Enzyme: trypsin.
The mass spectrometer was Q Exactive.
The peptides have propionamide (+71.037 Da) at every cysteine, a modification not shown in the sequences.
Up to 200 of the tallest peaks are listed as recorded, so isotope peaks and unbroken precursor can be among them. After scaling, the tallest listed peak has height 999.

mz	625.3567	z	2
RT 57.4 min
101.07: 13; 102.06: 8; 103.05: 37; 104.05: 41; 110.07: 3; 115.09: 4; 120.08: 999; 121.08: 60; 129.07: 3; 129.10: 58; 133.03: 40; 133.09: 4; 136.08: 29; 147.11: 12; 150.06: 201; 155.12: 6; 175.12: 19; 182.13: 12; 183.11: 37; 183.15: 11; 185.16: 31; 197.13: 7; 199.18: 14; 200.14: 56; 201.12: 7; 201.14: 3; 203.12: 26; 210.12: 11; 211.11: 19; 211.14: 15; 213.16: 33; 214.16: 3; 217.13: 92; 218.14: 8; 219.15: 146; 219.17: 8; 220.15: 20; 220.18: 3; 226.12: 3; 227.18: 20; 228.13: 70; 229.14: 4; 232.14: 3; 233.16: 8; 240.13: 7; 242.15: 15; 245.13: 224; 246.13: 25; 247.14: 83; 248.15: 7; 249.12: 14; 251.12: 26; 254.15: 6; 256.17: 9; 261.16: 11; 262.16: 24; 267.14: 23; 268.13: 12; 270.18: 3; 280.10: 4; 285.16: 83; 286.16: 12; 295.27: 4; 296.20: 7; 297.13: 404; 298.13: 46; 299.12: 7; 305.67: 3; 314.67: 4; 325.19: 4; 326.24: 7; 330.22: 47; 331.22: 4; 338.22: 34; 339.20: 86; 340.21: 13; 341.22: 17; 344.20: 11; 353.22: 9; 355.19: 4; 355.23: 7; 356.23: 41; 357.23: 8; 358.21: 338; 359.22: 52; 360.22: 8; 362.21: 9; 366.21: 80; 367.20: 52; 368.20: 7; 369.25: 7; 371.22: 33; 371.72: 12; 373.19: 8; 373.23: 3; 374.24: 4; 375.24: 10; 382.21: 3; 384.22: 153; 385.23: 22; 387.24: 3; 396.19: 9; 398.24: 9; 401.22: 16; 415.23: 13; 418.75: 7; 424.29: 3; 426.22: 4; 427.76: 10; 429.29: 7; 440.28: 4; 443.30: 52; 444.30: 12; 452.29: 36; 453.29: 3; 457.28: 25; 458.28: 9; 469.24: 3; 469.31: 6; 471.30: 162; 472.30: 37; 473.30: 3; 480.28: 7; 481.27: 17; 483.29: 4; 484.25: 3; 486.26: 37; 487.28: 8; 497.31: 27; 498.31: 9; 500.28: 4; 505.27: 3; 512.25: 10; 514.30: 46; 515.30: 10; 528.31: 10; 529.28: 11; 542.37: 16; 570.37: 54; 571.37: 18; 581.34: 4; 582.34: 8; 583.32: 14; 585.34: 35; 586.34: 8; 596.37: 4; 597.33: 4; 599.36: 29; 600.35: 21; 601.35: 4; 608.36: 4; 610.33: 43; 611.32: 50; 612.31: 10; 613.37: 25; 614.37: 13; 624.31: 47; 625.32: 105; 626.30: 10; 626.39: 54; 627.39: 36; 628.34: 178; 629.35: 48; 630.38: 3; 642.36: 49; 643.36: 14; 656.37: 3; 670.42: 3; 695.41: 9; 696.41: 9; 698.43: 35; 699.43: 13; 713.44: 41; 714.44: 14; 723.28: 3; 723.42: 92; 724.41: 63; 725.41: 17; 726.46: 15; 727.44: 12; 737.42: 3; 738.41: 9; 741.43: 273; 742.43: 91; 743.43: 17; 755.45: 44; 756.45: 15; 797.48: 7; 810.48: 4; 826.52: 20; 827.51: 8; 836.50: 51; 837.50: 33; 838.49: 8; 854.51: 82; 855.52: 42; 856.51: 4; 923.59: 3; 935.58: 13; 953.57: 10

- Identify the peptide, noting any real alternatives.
  QVGVPFIIVFM 0.99

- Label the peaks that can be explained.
  Imm-F 120.08
y_2 297.13
int(PFI) 358.21
b_7 741.43
int(PF) 245.13
y_1 150.06
b_6 628.34
int(PFII) 471.30
b_4 384.22
int(VF-CO) 219.15
b_7-H2O 723.42
int(PF-CO) 217.13
b_7 isotope 742.43
b_3 285.16
int(VF) 247.14
b_8 854.51
b_4-H2O 366.21
b_2 228.13
Imm-F isotope 121.08
a_2 200.14
int(PFIIV) 570.37
b_4-NH3 367.20
int(PFI) isotope 359.22
b_8-H2O 836.50
b_6-NH3 611.32
b_6 isotope 629.35
y_2 isotope 298.13
b_6-H2O 610.33
b_8 isotope 855.52
a_7 713.44
Imm-M 104.05
a_4 356.23
int(PFII) isotope 472.30
int(IV) 213.16
b_8-H2O isotope 837.50
int(IV-CO) 185.16
int(PF) isotope 246.13
int(VPFI) 457.28
b_3-H2O 267.14
b_4 isotope 385.23
a_6 600.35
int(VF-CO) isotope 220.15
a_8 826.52
int(II) 227.18
b_2-NH3 211.11
int(PFIIV) isotope 571.37
b_7 2nd isotope 743.43
b_5 481.27
int(GVPF) 401.22
a_7 isotope 714.44
int(II-CO) 199.18
a_1 101.07
b_9-H2O 935.58
b_3-NH3 268.13
b_3 isotope 286.16
int(FI) 261.16
b_2-H2O 210.12
int(VPF) 344.20
int(VGV) 256.17
int(VGVP) 353.22
y_3 396.19
int(PF-CO) isotope 218.14
int(FI-CO) 233.16
int(VF) isotope 248.15
int(VP) 197.13
int(IIV) 326.24
b_4-NH3 isotope 368.20
int(GVP) 254.15
b_2 isotope 229.14
int(FII) 374.24
a_2 isotope 201.14
int(IV) isotope 214.16

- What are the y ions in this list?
  y1, y2 and y3.

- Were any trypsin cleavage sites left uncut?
  Count: 0.

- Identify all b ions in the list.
  b2, b3, b4, b5, b6, b7 and b8.